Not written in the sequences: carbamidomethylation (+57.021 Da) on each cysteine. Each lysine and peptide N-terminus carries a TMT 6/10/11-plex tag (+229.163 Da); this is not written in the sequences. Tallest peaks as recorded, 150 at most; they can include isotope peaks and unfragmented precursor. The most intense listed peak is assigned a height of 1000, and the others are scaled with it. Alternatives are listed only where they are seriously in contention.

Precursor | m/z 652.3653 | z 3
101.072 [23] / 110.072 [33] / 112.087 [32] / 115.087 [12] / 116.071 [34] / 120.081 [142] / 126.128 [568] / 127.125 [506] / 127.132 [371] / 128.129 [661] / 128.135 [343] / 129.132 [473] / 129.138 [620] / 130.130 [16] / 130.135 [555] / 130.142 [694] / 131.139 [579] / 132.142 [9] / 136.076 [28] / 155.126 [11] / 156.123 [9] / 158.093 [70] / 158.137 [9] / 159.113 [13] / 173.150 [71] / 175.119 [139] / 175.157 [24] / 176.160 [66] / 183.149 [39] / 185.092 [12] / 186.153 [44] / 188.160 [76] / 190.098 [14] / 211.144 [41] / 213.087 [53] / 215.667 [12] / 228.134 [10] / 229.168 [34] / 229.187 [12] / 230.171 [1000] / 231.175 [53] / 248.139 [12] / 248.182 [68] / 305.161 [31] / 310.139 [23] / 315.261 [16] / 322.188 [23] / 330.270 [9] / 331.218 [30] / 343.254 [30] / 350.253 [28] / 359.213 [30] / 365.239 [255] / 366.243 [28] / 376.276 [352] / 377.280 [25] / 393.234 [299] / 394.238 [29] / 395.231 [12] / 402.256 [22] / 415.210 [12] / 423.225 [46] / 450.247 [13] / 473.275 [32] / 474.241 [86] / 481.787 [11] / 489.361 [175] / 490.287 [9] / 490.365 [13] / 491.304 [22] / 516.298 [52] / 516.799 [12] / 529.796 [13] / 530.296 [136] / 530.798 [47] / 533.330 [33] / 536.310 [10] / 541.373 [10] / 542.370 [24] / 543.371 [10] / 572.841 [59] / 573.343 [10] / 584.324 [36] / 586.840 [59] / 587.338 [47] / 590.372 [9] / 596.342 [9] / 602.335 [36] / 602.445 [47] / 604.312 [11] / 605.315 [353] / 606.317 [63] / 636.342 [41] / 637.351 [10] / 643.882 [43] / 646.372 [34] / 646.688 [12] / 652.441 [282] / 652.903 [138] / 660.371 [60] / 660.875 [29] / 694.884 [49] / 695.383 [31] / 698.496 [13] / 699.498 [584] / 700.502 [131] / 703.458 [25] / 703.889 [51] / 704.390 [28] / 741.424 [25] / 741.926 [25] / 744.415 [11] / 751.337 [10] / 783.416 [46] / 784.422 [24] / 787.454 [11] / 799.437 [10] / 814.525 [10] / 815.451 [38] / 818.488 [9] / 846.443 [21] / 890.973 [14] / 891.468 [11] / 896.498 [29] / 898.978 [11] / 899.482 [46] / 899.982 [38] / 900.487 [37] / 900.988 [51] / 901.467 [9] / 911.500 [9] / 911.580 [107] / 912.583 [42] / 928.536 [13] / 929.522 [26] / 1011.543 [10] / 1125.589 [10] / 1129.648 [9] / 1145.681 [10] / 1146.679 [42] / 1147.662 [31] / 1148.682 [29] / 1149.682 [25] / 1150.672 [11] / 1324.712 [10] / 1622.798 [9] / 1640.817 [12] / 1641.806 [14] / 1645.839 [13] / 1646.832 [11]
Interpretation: EDKNNLFSVQFR [confident, 99%]
PTMs: only the fixed ones
Error: +3.2 ppm
Backbone bonds with an ion: 10 of 11
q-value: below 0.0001
Source protein: Presequence protease, mitochondrial (Pitrm1, Q8K411)
Protein positions: 82-93
Taxon: Mus musculus
Order not fixed by the main ion series: K3-N4
Peak assignments: imm Q at 101.072; imm R-NH3 at 112.087; imm F at 120.081; reporter at 126.128; reporter at 127.125; reporter at 127.132; reporter at 128.129; reporter at 128.135; reporter at 129.132; reporter at 129.138; reporter at 130.130; reporter at 130.135; reporter at 130.142; reporter at 131.139; reporter isotope at 132.142; y1-NH3 at 158.093; y1 at 175.119; tag ion at 230.171; tag ion isotope at 231.175; y2-NH3 at 305.161; y2 at 322.188; a1 at 331.218; b1 at 359.213; y3 at 450.247; b4++ at 473.275; b2 at 474.241; b5++ at 530.296; b5++ isotope at 530.798; b6++ at 586.840; b6++ isotope at 587.338; y5 at 636.342; y5 isotope at 637.351; prec-NH3+++ at 646.688; b7++ at 660.371; b7++ isotope at 660.875; b8-H2O++ at 694.884; b8-H2O++ isotope at 695.383; b8++ at 703.889; b8++ isotope at 704.390; y10++ at 741.424; y10++ isotope at 741.926; b9-H2O++ at 744.415; y6 at 783.416; y6 isotope at 784.422; y7 at 896.498
Likely co-fragmented peptide: YPDPLIK (2+, m/z 652.41): y1 at 376.276; y2 at 489.361; b2 at 490.287; y3 at 602.445; b3 at 605.315; y4 at 699.498; y5 at 814.525; b5 at 815.451; y6 at 911.580; b6 at 928.536

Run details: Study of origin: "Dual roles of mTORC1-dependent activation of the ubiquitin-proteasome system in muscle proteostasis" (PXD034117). The sample is from Mus musculus. Sample details: material: skeletal muscle. Proteins were subjected to digestion with trypsin. Data acquired on Q Exactive HF.